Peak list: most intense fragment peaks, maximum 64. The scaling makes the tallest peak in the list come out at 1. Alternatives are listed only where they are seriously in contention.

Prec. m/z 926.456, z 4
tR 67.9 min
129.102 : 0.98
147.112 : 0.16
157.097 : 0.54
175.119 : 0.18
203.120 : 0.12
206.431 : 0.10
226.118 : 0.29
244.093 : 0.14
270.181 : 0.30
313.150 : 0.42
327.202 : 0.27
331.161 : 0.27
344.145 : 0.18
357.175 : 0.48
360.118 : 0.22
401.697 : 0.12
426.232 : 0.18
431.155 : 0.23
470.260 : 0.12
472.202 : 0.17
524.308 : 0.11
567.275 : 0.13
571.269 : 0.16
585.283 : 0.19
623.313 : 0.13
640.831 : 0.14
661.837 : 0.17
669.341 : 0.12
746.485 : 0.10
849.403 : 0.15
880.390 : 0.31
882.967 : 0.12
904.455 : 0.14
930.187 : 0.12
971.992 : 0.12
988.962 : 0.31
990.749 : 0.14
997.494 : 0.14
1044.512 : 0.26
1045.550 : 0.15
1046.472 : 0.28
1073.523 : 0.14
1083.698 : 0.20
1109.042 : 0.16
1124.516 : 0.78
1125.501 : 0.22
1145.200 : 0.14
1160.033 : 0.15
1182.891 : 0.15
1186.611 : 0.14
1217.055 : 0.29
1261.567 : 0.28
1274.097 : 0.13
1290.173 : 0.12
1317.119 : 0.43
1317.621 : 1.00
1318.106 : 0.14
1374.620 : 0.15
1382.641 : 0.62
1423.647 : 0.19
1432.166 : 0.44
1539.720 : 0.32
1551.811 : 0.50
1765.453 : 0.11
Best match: (+43.01)-ILGADLDVVMSLNNLDEESNKKHPFPC(+57.02)PTSYR, 99%
Mods: carbamylation on the N-terminus and carbamidomethylation on C27; Elemental formula: C160H252N44O53S2; Bonds covered: 16 of 31; Organism: Homo sapiens
Ion assignments: 129.102 (a1), 157.097 (b1), 175.119 (y1), 244.093 (int(GAD)), 270.181 (b2), 327.202 (b3), 344.145 (int(DLD)), 357.175 (int(LGAD)), 472.202 (int(NLDE)), 623.313 (y5), 849.403 (y21 3+), 880.390 (y7), 988.962 (y16 2+), 1046.472 (y17 2+), 1124.516 (y9), 1145.200 (y30 3+), 1160.033 (y19 2+), 1182.891 (y31 3+), 1217.055 (y20 2+), 1261.567 (y10), 1317.119 (y22 2+), 1317.621 (y22 2+ iso1), 1382.641 (y23 2+), 1423.647 (y24-NH3 2+), 1432.166 (y24 2+)

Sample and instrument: This sample is of Homo sapiens origin. The protease used was trypsin. Fragmentation technique: HCD.